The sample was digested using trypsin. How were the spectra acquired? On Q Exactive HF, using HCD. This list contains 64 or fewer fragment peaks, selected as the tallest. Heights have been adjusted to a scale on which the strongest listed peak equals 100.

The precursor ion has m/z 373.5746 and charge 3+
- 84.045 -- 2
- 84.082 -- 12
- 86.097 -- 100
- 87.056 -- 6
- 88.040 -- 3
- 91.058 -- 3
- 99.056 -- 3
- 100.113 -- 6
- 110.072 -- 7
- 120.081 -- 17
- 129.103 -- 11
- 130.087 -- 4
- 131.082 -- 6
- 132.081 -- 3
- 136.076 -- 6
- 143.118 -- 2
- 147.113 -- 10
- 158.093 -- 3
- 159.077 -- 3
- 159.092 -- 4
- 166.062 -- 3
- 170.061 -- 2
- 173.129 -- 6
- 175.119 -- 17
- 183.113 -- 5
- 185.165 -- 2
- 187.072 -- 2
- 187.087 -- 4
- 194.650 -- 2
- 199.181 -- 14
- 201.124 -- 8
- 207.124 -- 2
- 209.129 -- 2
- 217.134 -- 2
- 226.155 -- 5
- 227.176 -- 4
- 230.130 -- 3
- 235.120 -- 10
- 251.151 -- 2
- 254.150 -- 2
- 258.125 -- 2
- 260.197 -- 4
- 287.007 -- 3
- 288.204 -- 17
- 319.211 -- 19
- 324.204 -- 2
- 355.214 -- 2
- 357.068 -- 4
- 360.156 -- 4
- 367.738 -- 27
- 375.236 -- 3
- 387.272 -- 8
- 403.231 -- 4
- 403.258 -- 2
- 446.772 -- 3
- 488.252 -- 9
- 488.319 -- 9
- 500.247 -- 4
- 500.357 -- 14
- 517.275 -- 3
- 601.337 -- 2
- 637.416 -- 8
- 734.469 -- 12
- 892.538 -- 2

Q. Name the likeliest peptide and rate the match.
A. ILSAPHILVR
Match confidence: 98%

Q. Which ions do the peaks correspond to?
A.
y1 175.119
y3 387.272
y4 500.357
y5 637.416
y5++ 319.211
y6 734.469
y6++ 367.738
y7++ 403.258
y8 892.538
y8++ 446.772
b2 227.176
y1-NH3 158.093
a2 199.181
int SA-CO 131.082
int SA 159.077
int LS-CO 173.129
int LS-H2O 183.113
int LS 201.124
int PH-CO 207.124
int PH 235.120
int HI 251.151
Imm-L/I 86.097
Imm-H 110.072

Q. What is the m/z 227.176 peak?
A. The identity of the m/z 227.176 peak is b2: the first 2 residues (IL), charge 1+.

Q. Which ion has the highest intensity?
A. mz=86.097; ion=Imm-L/I; description=the immonium ion of leucine or isoleucine